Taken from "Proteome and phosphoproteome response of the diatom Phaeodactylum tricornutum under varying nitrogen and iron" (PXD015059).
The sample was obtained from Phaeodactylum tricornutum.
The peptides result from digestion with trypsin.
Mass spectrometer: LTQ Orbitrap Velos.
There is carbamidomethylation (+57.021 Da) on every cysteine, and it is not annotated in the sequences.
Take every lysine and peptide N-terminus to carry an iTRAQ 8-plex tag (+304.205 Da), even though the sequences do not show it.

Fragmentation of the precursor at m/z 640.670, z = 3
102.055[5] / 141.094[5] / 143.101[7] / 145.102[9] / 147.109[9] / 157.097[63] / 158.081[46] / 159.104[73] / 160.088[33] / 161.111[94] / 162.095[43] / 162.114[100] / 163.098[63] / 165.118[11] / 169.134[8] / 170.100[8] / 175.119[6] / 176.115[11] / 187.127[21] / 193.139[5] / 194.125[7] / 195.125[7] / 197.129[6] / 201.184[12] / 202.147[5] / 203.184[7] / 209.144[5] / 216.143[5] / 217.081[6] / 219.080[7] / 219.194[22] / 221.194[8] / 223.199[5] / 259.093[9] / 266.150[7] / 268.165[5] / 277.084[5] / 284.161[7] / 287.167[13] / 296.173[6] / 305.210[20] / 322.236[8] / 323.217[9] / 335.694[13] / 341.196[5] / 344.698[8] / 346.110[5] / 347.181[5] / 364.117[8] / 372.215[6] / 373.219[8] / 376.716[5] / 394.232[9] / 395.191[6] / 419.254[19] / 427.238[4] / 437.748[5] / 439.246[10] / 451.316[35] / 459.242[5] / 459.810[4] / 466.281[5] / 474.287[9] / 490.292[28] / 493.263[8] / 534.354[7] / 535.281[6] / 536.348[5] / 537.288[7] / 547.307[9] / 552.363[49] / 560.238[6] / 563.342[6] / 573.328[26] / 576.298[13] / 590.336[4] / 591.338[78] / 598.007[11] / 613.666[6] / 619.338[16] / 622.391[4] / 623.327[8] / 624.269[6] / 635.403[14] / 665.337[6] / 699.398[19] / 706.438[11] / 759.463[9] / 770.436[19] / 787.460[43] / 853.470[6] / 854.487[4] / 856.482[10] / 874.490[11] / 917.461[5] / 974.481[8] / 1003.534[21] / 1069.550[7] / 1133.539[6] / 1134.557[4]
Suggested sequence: NATPVSEM(+15.99)AM(+15.99)TK
Assignment confidence: 99%
Mods: oxidation on M8 and oxidation on M10 | Elemental formula: C66[13C]14H138N20[15N]2O27S2 | Share of listed intensity explained: 35% | Backbone bonds with an ion: 10 of 11 | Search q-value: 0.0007 | Source protein: PX domain-containing protein (PHATRDRAFT_bd1731, B7S4B8) | Measured neutral mass: 1918.988 Da
Peak labels: 451.316 y1 +K | 552.363 y2 +T | 699.398 y3 +M(+15.99) | 770.436 y4 +A | 917.461 y5 +M(+15.99) | 459.242 y5++ | 1133.539 y7 +SE | 665.337 y9++ +PV | 419.254 b1 +N | 490.292 b2 +A | 591.338 b3 +T | 787.460 b5 +PV | 874.490 b6 +S | 1003.534 b7 +E | 534.354 y2-H2O | 635.403 y3-CH4SO | 341.196 y3-H2O++ | 706.438 y4-CH4SO | 376.716 y4-H2O++ | 853.470 y5-CH4SO | 427.238 y5-CH4SO++ | 1069.550 y7-CH4SO | 573.328 b3-H2O | 856.482 b6-H2O | 563.342 a3 | 759.463 a5 | 619.338 parent-CH4SO+++ | 266.150 int(PVS-H2O) | 284.161 int(PVS) | 364.117 int(SEM(+15.99)) | 560.238 int(PVSEM(+15.99)) | 102.055 immonium E | 305.210 tag ion